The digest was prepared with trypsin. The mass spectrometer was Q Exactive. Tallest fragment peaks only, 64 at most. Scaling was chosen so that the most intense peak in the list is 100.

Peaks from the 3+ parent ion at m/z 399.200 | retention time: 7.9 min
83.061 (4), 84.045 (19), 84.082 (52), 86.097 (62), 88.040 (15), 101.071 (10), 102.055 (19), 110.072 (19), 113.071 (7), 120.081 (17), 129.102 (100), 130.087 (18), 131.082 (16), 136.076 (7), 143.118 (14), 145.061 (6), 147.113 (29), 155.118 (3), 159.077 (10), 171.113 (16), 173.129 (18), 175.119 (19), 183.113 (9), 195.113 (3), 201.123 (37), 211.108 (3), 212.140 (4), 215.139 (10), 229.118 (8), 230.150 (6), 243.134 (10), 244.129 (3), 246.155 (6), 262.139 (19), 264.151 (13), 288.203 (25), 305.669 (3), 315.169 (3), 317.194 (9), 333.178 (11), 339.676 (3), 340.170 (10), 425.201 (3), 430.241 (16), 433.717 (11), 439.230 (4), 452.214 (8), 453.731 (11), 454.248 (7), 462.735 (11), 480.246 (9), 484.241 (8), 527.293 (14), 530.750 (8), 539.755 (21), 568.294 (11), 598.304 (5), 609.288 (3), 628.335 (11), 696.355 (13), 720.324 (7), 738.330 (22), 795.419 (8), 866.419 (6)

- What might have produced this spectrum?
  VETKEEFADK, 99%

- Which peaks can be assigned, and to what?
  84.045 → imm(E-H2O)
84.082 → imm(K-NH3)
88.040 → imm(D)
102.055 → imm(E)
120.081 → imm(F)
129.102 → y1-H2O
130.087 → y1-NH3
147.113 → y1
201.123 → a2
211.108 → b2-H2O
229.118 → b2
244.129 → y2-H2O
262.139 → y2
315.169 → y3-H2O
333.178 → y3
425.201 → y7-NH3++
433.717 → y7++
480.246 → y4
484.241 → y8++
539.755 → y9-H2O++
609.288 → y5
720.324 → y6-H2O
738.330 → y6
866.419 → y7

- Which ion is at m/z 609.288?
  m/z 609.288 represents y5, namely the last 5 residues (EFADK), charge 1+.

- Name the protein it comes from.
  Uncharacterized protein (MXAN_1263, Q1DCV3), residues 209 to 218.

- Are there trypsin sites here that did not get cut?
  Cleavage did not occur after K4; the total is 1.